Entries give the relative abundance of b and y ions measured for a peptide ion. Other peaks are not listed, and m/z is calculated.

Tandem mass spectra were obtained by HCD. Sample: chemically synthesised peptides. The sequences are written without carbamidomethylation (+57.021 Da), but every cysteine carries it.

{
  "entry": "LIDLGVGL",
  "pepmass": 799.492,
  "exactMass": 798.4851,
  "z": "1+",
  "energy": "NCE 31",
  "peaks": {"342.202": [100, "b3+"],"512.308": [27, "b5+"],"227.175": [20, "b2+"],"189.123": [13, "y2+"],"458.297": [8, "y5+"],"611.376": [8, "b6+"],"288.192": [6, "y3+"],"455.286": [6, "b4+"],"345.213": [4, "y4+"],"668.398": [3, "b7+"]}
}

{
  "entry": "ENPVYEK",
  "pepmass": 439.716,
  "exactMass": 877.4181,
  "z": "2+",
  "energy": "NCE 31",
  "peaks": {"635.340": [100, "y5+"],"439.219": [83, "y3+"],"318.174": [73, "y5++"],"538.287": [26, "y4+"],"147.113": [25, "y1+"],"276.155": [20, "y2+"],"440.214": [17, "b4+"],"244.093": [14, "b2+"],"749.383": [2, "y6+"]}
}

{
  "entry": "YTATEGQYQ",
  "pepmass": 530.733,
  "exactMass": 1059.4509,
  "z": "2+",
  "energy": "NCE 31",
  "peaks": {"147.076": [100, "y1+"],"310.140": [60, "y2+"],"265.118": [12, "b2+"],"751.326": [10, "b7+"],"623.267": [6, "b6+"],"437.203": [5, "b4+"],"495.220": [5, "y4+"]}
}

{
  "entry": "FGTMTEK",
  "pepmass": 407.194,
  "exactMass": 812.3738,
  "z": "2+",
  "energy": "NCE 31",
  "peaks": {"666.313": [100, "y6+"],"377.203": [52, "y3+"],"205.097": [39, "b2+"],"147.113": [35, "y1+"],"609.291": [34, "y5+"],"508.244": [26, "y4+"],"276.155": [22, "y2+"],"306.145": [7, "b3+"],"305.149": [2, "y5++"]}
}

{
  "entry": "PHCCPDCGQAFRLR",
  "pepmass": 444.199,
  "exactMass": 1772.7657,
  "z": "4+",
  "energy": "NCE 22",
  "peaks": {"504.264": [100, "y8++"],"610.304": [52, "y10++"],"407.205": [48, "y10+++"],"424.248": [45, "y7++"],"555.180": [33, "b4+"],"384.134": [32, "b6++"],"561.777": [29, "y9++"],"278.094": [11, "b4++"],"235.119": [8, "b2+"],"767.260": [7, "b6+"],"395.738": [6, "y6++"],"395.150": [5, "b3+"],"460.548": [5, "y11+++"],"513.892": [4, "y12+++"],"175.119": [2, "y1+"],"326.620": [2, "b5++"],"331.708": [2, "y5++"],"336.512": [2, "y8+++"]}
}

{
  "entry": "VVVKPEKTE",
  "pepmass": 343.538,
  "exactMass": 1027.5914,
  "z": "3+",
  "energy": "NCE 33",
  "peaks": {"603.298": [100, "y5+"],"377.203": [30, "y3+"],"731.393": [24, "y6+"],"506.246": [10, "y4+"],"199.144": [9, "b2+"],"366.200": [7, "y6++"],"302.153": [5, "y5++"],"830.462": [4, "y7+"]}
}

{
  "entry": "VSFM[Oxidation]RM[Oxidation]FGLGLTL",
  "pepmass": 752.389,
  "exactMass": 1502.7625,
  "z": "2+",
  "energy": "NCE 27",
  "peaks": {"233.150": [100, "y2+"],"579.775": [76, "b10++"],"1271.628": [46, "b11+"],"686.841": [45, "b12++"],"1101.522": [44, "b9+"],"636.317": [40, "b11++"],"1158.543": [35, "b10+"],"931.416": [20, "b7+"],"551.265": [17, "b9++"],"494.723": [13, "b8++"],"988.438": [12, "b8+"],"637.313": [11, "b5+"],"659.338": [7, "y11++"],"784.348": [7, "b6+"],"403.255": [6, "y4+"],"132.102": [5, "y1+"],"187.108": [5, "b2+"],"516.339": [4, "y5+"],"573.361": [4, "y6+"],"346.234": [3, "y3+"],"585.804": [3, "y10++"],"1023.566": [3, "y9+"]}
}